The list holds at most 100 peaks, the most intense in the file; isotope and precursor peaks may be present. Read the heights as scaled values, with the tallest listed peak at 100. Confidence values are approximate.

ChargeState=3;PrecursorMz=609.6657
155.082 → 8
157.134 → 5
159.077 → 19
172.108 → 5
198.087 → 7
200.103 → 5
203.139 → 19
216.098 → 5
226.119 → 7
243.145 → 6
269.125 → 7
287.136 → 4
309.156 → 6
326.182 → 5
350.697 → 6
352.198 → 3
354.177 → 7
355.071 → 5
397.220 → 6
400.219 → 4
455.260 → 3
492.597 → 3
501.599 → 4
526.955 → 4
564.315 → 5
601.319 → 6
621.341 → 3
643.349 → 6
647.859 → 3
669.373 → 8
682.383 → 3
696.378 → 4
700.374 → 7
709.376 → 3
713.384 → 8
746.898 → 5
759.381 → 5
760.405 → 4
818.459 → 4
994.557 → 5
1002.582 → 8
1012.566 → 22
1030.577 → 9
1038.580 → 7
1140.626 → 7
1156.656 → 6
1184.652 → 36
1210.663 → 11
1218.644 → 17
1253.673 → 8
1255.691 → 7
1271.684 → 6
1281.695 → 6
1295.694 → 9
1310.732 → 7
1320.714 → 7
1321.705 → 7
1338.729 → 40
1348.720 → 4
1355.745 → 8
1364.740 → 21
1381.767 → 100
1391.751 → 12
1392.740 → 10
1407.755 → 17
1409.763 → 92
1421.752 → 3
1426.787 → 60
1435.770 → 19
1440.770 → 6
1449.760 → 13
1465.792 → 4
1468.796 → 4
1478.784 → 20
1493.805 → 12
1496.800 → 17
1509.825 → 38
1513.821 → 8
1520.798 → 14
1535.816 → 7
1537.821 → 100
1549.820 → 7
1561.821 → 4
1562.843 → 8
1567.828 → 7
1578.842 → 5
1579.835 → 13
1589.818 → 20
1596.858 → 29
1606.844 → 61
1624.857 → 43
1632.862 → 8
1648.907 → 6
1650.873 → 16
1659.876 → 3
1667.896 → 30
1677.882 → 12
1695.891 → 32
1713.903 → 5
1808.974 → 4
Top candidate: RATGGTRTKTPGPGAQSAL (99%)
Share of listed intensity explained: 61%
Backbone bonds with an ion: 10 of 18
Source protein: Small ribosomal subunit protein uS11 (rps-14, P48150)
Residues: 99-117
Order not fixed by the main ion series: R1-R7, T8-T10
Marked peaks:
155.082	internal PG
159.077	internal TG
172.108	internal AQ-CO
198.087	internal QS-H2O
200.103	internal AQ
203.139	y2
216.098	internal QS
226.119	internal PGA
269.125	internal AQS-H2O
287.136	internal AQS
309.156	internal PGPG
350.697	b7(2+)
354.177	internal PGAQ
400.219	y4-H2O
564.315	b11(2+)
696.378	b15-H2O(2+)
760.405	b16-H2O(2+)
1002.582	a10
1012.566	b10-H2O
1030.577	b10
1156.656	a12
1184.652	b12
1281.695	b13
1310.732	a14
1320.714	b14-H2O
1338.729	b14
1381.767	a15
1391.751	b15-H2O
1409.763	b15
1509.825	a16
1520.798	b16-NH3
1537.821	b16
1596.858	a17
1606.844	b17-H2O
1624.857	b17
1667.896	a18
1677.882	b18-H2O
1695.891	b18

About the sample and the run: The sample is from Caenorhabditis elegans. The sample: strain: syp-4::ha(ie29); gfp::cosa-1(meIs8); genotype: HA-tagged SYP-4, GFP-tagged COSA-1; material: meiotic nuclei from germline; time: young adult (48 hours after L1); medium: peptone-enriched nematode growth medium with E. coli OP50; treatment: bait: anti-HA antibody (SYP-4::HA); extract: anti-HA immunoprecipitation, in-gel digestion. Digestion enzyme: chymotrypsin.